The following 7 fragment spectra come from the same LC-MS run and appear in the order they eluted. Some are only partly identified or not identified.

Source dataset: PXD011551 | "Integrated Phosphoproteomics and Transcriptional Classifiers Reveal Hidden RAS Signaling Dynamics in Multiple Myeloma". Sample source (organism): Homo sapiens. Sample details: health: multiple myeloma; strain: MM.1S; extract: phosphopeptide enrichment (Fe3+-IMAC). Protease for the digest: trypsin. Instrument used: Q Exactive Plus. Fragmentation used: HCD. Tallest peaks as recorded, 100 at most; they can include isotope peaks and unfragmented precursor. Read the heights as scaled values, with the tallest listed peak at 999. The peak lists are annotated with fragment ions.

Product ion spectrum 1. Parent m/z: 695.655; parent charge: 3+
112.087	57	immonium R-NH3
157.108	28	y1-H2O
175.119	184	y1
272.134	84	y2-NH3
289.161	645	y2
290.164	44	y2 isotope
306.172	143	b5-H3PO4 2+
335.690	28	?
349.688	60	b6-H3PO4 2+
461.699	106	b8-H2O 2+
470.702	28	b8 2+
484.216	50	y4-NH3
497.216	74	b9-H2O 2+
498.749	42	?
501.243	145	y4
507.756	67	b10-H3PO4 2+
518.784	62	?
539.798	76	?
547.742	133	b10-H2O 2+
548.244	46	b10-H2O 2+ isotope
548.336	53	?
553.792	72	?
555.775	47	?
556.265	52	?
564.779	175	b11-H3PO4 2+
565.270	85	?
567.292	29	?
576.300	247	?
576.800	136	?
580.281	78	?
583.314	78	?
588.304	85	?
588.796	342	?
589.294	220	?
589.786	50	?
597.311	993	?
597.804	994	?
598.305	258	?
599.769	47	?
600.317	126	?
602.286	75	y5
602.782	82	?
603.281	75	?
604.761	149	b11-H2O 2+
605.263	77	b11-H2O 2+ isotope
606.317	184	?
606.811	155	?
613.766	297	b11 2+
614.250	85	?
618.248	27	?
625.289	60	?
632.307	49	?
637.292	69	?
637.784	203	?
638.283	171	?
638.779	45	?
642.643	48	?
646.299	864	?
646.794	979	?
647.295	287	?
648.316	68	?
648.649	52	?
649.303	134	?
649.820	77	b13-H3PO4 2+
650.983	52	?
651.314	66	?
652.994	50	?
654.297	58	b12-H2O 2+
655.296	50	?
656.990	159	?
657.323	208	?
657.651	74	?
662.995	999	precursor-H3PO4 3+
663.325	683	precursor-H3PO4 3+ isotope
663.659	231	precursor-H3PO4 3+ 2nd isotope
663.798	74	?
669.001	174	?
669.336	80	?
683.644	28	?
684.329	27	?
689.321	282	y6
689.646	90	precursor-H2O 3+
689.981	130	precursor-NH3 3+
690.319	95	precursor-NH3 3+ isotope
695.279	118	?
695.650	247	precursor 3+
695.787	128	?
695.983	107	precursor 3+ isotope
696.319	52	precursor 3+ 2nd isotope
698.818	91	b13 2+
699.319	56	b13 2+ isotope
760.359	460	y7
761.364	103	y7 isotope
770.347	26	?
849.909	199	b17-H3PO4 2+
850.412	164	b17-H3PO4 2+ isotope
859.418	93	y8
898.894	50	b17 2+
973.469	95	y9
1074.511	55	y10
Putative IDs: {"TRRQS(ph)SGSATNVASTPDNR": "80%", "TRRQSS(ph)GSATNVASTPDNR": "10%", "T(ph)RRQSSGSATNVASTPDNR": "5%"}
The fragments leave the site open.

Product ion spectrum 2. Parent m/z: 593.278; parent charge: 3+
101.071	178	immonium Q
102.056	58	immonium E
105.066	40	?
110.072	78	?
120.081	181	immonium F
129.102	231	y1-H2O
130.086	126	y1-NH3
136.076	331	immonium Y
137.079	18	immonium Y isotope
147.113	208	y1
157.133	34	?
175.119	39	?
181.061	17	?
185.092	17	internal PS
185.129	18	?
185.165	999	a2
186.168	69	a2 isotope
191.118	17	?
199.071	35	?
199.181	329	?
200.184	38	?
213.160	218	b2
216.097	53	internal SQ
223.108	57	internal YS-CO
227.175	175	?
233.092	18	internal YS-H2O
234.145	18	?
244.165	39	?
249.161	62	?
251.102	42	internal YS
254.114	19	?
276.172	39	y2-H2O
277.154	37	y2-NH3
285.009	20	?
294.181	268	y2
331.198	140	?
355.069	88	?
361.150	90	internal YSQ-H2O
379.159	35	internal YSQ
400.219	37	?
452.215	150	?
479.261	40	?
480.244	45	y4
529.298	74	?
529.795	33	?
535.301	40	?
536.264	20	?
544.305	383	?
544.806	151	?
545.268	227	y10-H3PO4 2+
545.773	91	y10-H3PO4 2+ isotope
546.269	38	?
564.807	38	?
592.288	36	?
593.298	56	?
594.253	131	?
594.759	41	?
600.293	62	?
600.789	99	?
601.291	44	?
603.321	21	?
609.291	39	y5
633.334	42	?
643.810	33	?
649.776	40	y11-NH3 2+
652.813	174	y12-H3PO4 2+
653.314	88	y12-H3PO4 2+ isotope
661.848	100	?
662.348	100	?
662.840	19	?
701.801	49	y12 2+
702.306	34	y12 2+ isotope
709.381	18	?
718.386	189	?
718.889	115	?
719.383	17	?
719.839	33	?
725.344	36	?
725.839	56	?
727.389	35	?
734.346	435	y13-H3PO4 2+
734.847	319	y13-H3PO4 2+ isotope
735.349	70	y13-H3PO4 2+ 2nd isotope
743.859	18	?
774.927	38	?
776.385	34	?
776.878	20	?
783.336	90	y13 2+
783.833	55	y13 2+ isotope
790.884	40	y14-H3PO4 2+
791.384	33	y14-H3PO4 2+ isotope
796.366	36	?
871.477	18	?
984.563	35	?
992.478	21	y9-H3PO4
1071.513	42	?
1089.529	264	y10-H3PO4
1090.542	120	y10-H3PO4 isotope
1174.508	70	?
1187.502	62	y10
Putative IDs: {"VIYSQPSARS(ph)EGEFK": "55%", "VIYSQPS(ph)ARSEGEFK": "40%"}
The fragments leave the site open.

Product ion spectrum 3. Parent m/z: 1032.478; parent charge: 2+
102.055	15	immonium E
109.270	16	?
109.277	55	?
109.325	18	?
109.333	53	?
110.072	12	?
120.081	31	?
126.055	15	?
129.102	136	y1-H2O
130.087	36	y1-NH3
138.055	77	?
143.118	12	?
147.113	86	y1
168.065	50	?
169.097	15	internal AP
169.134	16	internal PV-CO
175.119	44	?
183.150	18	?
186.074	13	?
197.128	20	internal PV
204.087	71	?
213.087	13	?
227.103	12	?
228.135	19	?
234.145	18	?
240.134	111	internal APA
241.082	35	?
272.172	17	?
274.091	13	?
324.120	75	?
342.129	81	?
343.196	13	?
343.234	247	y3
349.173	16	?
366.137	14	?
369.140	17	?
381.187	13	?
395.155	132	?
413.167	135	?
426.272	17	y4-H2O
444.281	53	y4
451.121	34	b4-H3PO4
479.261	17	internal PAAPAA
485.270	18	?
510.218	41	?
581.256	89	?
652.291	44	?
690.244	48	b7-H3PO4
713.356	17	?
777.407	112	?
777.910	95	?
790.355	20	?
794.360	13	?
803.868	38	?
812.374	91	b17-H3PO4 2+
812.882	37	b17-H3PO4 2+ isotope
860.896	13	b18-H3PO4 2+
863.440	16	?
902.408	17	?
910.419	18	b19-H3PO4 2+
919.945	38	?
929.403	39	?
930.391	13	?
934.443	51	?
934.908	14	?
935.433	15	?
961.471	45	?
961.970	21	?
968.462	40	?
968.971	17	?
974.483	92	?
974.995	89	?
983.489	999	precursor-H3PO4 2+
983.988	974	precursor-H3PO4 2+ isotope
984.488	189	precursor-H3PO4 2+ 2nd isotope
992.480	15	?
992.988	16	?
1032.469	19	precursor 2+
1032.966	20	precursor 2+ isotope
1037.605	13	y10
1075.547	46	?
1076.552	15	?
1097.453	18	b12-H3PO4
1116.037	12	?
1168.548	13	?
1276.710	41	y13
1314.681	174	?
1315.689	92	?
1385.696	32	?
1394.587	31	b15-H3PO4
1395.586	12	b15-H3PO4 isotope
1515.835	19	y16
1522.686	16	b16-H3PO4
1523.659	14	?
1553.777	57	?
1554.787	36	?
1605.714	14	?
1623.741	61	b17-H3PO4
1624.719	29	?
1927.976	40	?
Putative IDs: {"S(ph)ET(ph)APAAPAAPAPAEKTPVK": "90%"}
Modifications: phosphorylation on S1 and phosphorylation on T3

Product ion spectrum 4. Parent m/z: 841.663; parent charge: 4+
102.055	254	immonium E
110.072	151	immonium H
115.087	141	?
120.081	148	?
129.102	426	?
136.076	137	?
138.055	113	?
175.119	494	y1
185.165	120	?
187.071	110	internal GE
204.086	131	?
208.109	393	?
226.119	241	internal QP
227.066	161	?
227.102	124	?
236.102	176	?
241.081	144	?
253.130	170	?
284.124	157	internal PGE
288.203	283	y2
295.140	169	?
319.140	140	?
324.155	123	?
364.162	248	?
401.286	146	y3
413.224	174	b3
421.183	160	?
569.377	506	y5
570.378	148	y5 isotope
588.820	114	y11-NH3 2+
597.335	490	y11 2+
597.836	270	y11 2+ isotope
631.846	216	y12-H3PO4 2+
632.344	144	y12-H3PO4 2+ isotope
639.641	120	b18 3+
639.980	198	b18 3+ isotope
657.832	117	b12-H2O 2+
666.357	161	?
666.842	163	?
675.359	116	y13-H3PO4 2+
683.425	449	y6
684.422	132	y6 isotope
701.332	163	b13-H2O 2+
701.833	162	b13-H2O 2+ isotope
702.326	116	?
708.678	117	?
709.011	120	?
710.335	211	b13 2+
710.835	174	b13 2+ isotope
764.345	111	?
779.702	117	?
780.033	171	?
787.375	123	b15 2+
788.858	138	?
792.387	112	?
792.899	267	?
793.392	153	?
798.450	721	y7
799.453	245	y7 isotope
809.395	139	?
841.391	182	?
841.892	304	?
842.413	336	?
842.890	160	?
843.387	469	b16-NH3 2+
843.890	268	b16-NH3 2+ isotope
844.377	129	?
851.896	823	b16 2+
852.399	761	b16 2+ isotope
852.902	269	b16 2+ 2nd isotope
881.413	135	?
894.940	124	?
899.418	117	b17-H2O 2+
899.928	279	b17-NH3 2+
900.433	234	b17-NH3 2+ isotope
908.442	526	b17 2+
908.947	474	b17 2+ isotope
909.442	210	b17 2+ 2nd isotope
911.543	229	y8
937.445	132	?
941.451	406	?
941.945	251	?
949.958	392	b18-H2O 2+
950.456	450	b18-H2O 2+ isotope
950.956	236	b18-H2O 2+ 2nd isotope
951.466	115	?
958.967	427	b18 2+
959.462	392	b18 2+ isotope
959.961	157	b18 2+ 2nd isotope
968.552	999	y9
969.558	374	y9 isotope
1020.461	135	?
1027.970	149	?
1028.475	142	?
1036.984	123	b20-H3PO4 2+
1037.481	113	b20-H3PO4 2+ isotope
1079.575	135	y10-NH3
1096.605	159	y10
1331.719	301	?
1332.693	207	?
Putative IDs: {"QRQPPGTQQSHSSPGEITSS(ph)PQGLDNPALLR": "85%"}
Modifications: phosphorylation on S20

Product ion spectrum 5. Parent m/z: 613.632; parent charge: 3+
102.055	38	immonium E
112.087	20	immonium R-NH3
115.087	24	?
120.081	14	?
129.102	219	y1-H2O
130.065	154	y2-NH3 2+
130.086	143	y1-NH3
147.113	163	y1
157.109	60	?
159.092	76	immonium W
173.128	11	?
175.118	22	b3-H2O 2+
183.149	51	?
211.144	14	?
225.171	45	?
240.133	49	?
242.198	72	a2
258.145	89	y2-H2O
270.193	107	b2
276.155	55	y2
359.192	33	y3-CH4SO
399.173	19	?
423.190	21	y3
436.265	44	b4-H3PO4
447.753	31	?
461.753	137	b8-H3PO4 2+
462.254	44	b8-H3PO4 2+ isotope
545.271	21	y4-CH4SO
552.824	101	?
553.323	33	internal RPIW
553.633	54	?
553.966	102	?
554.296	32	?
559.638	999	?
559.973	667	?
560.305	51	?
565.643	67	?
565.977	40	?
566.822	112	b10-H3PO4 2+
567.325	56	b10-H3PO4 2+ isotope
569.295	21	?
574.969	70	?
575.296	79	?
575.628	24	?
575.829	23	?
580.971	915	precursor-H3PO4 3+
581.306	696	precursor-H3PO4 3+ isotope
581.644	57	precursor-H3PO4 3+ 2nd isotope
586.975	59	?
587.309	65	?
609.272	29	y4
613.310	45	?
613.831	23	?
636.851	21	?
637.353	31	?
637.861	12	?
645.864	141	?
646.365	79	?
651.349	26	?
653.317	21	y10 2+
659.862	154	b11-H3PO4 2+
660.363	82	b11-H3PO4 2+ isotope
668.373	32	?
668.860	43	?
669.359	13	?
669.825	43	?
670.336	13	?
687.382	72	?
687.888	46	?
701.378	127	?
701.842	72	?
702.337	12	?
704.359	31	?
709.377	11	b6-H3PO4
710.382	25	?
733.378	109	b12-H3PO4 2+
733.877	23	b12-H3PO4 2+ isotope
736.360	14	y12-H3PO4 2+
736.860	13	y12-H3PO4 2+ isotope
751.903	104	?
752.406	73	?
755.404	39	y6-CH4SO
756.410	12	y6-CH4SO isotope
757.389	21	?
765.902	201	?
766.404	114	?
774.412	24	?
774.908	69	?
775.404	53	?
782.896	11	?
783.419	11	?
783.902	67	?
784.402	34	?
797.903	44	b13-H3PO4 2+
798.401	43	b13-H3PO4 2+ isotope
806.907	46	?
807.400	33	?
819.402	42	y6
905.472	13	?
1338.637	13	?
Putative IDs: {"RIPS(ph)WSGRPIWM(ox)EK": "95%"}
Modifications: phosphorylation on S4 and oxidation on M12

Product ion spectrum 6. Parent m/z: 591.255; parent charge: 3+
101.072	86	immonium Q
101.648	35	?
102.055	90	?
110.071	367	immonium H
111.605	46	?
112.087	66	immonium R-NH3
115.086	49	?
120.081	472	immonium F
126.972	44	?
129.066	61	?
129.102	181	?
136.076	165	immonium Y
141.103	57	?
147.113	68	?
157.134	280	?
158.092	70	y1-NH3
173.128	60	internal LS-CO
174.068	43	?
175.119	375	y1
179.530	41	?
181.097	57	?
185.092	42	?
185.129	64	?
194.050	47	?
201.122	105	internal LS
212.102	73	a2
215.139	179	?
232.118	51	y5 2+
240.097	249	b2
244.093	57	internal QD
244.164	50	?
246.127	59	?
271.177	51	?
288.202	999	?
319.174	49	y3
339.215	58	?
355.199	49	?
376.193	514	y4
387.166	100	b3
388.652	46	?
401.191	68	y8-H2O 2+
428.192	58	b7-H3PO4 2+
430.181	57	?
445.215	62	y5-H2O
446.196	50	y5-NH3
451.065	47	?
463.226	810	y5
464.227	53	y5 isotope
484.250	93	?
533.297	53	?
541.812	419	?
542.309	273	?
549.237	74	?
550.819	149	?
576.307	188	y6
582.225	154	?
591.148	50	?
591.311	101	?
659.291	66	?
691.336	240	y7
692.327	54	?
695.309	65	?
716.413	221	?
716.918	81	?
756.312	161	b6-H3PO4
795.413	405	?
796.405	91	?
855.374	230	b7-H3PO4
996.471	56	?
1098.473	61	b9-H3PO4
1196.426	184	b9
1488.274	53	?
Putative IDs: {"(pyro)-QQFYHS(ph)VQDLSGGSR": "99%"}
Modifications: cyclisation to pyroglutamate on the N-terminus and phosphorylation on S6

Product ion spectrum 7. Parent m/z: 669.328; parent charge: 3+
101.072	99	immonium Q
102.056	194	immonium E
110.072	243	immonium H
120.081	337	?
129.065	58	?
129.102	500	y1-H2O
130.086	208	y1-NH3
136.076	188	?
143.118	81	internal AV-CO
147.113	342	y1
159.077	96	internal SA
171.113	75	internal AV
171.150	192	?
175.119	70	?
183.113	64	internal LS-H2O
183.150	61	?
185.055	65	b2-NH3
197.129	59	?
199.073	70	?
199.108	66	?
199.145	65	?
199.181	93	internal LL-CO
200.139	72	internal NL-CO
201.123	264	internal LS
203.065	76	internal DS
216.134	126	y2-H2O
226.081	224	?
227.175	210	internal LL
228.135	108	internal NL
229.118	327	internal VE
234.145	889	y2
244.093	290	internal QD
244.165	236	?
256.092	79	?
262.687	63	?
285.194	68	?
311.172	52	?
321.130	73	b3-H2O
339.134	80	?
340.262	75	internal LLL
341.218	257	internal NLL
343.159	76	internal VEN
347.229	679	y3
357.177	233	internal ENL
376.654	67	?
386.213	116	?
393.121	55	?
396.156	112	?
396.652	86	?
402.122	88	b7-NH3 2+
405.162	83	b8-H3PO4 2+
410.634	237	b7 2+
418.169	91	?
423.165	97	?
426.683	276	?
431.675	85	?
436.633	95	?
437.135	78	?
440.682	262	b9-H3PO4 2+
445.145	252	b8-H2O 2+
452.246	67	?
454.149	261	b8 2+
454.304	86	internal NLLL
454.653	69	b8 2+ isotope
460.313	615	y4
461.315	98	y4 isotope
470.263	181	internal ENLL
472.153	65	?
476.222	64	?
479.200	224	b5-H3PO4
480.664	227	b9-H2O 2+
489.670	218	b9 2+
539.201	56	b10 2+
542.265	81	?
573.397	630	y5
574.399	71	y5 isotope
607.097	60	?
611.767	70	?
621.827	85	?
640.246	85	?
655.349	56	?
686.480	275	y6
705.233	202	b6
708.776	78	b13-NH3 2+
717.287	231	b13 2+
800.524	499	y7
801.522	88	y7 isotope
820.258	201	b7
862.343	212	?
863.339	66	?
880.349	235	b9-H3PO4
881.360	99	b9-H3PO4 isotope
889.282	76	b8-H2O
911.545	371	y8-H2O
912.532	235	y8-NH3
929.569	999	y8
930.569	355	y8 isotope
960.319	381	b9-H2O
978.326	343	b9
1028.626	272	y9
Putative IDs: {"SNHS(ph)AQDSAVENLLLLSK": "90%", "S(ph)NHSAQDSAVENLLLLSK": "10%"}
The fragments leave the site open.
Modifications: phosphorylation on S4